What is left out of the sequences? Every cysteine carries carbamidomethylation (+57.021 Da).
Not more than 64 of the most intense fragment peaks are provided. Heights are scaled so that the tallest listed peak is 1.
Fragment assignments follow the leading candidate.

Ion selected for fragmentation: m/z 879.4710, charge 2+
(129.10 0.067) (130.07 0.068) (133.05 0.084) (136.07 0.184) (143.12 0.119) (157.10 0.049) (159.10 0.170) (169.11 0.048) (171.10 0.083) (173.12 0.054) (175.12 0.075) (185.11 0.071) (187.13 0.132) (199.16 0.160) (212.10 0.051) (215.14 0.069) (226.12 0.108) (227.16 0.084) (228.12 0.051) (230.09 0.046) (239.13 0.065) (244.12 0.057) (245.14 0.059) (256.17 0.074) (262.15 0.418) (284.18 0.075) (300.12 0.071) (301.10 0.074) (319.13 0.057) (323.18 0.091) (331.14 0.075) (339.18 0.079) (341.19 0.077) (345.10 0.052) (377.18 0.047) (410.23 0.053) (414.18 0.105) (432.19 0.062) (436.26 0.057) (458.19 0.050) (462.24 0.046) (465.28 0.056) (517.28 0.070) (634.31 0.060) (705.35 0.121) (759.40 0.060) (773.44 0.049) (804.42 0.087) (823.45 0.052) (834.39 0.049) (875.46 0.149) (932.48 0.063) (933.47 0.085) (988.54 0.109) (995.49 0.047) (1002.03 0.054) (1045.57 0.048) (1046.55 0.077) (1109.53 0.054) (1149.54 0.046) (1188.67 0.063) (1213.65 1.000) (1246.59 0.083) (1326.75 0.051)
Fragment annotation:
a2: 143.12
y1: 175.12
b3: 331.14
b4-H2O: 414.18
b4: 432.19
y4: 634.31
y5: 705.35
y6: 804.42
y7: 875.46
y8: 988.54
y10: 1213.65
y11: 1326.75
Matches:
  LGCTLPQLAVAWCLR: very high
Mods: only the fixed ones; Formula: C78H128N22O20S2; Theoretical neutral mass: 1756.9117 Da; Precursor error: +9.0 ppm; Explained intensity: 33%; Cleavages seen: 9 of 14; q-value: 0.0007; Protein match: Voltage-gated potassium channel subunit beta-1 (Kcnab1, P63143); Residues: 333-347; Neutral mass: 1756.927 Da

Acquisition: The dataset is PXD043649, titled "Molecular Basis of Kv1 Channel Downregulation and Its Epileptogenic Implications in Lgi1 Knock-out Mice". Material from Mus musculus was analysed. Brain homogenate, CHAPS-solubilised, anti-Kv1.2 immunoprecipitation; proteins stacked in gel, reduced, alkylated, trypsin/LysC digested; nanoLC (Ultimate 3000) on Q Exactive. Digestion protease: trypsin. Which instrument? Q Exactive.